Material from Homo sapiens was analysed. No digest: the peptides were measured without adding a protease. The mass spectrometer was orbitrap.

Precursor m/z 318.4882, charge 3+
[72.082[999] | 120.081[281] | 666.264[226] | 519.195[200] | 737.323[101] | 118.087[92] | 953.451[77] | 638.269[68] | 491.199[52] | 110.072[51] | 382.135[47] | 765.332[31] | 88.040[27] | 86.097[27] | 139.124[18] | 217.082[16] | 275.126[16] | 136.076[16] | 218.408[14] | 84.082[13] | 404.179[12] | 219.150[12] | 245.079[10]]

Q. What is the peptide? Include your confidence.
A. DEHHFVAV
How sure: 0.99

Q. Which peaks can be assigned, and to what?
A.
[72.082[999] immonium V | 120.081[281] immonium F | 666.264[226] b5 | 519.195[200] b4 | 737.323[101] n/a | 118.087[92] y1 | 953.451[77] precursor | 638.269[68] a5 | 491.199[52] a4 | 110.072[51] immonium H | 382.135[47] b3 | 765.332[31] b6 | 88.040[27] a1 | 86.097[27] n/a | 139.124[18] n/a | 217.082[16] a2 | 275.126[16] int. HH | 136.076[16] n/a | 218.408[14] n/a | 84.082[13] n/a | 404.179[12] n/a | 219.150[12] n/a | 245.079[10] b2]

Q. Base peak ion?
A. The ion immonium V gives the peak at m/z 72.082; it corresponds to the immonium ion of valine.